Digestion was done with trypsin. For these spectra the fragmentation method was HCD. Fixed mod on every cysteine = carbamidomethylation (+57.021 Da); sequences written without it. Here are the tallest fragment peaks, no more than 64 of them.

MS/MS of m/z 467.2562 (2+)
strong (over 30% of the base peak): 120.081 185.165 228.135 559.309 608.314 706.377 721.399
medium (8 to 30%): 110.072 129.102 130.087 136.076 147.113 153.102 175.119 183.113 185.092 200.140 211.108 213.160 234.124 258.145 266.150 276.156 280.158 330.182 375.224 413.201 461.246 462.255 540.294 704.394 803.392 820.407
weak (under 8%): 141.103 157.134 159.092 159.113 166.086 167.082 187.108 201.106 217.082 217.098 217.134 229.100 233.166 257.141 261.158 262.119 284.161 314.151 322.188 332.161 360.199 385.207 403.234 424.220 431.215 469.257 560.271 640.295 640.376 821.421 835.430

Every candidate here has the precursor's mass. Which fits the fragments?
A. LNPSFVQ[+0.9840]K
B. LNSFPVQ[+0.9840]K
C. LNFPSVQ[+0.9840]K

(C)
b and y ions matched to peaks: 6 for A, 6 for B and 8 for C.

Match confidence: very strong
Identified fragments:
immonium F 120.081
y1-H2O 129.102
y1-NH3 130.087
y1 147.113
internal SV-CO 159.113
internal PS-H2O 167.082
internal PS 185.092
internal SV 187.108
a2 200.140
b2-NH3 211.108
b2 228.135
internal NF-CO 234.124
y2-H2O 258.145
internal NF 262.119
internal PSV-H2O 266.150
y2 276.156
y5(2+) 280.158
internal PSV 284.161
internal FPS-H2O 314.151
internal FPS 332.161
y3 375.224
internal PSVQ[+0.9840] 413.201
y4 462.255
y5 559.309
y6 706.377
y7-NH3 803.392